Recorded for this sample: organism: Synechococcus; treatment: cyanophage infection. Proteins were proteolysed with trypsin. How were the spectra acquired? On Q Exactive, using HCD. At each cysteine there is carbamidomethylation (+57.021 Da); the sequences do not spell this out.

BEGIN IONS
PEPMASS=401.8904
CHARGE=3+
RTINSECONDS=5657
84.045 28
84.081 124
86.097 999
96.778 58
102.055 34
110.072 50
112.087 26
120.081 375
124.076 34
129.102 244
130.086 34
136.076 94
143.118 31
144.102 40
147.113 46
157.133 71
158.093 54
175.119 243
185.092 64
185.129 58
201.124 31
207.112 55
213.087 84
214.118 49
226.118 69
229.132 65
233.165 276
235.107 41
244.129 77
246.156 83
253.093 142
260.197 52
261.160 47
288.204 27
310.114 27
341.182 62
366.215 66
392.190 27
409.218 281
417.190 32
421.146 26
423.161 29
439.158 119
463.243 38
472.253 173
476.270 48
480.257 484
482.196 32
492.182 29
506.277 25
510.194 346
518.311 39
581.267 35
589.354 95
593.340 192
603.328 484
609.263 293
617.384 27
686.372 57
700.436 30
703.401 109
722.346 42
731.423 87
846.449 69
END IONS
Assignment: IFPDKPVTMR - firm, 99%
PTMs: none
Chemical formula: C55H90N14O14S
Calculated monoisotopic mass: 1202.6482 Da
Explained intensity: 47%
Bond coverage: 6 of 9
Peak labels: {"175.119": "y(1)", "506.277": "y(4)", "603.328": "y(5)", "731.423": "y(6)", "366.215": "y(6)++", "846.449": "y(7)", "472.253": "y(8)++", "261.160": "b(2)", "158.093": "y(1)-NH3", "341.182": "b(6)-NH3++", "233.165": "a(2)", "185.092": "int PD-CO", "201.124": "int VT", "213.087": "int PD", "244.129": "int DK", "84.081": "Imm-K-NH3", "86.097": "Imm-L/I", "112.087": "Imm-R-NH3", "120.081": "Imm-F"}